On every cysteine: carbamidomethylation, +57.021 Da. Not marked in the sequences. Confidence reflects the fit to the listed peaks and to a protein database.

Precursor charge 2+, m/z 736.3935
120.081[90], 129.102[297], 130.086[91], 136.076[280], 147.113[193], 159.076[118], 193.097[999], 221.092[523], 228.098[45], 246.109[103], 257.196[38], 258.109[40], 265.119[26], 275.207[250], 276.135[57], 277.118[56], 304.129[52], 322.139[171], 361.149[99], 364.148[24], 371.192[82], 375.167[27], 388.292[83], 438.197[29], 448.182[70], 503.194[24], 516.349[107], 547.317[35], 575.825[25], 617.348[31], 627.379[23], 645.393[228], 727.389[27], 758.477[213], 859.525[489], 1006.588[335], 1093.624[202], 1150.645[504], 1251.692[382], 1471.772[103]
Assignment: GYTGSFTIEQIKK - very strong, 99%
Monoisotopic mass: 1470.7718 Da
Intensity explained: 97%
Bonds covered: 11 of 12
Measured neutral mass: 1470.772 Da
Matched peaks:
ion	m/z
y1	147.113
y2	275.207
y3	388.292
y4	516.349
y5	645.393
y6	758.477
y7	859.525
y8	1006.588
y9	1093.624
y9 2+	547.317
y10	1150.645
y10 2+	575.825
y11	1251.692
b2	221.092
b3	322.139
y1-H2O	129.102
y1-NH3	130.086
y2-H2O	257.196
y5-H2O	627.379
y11-H2O 2+	617.348
b3-H2O	304.129
b4-H2O	361.149
b5-H2O	448.182
a2	193.097
p-H2O 2+	727.389
p	1471.772
internal-TG	159.076
internal-TGS-H2O	228.098
internal-TGS	246.109
internal-EQ	258.109
internal-YT	265.119
internal-IEQ	371.192
imm. F	120.081
imm. Y	136.076

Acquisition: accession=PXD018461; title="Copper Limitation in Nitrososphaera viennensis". The sample under study is from Nitrososphaera viennensis EN76. The sample: strain: EN76; material: cells; treatment: copper limitation (TETA chelator); time: 13 days; extract: TRIzol protein extract. Cleaved with trypsin. Instrument = Q Exactive Plus. Fragments with a clear isotope pattern were recalculated as singly charged ions.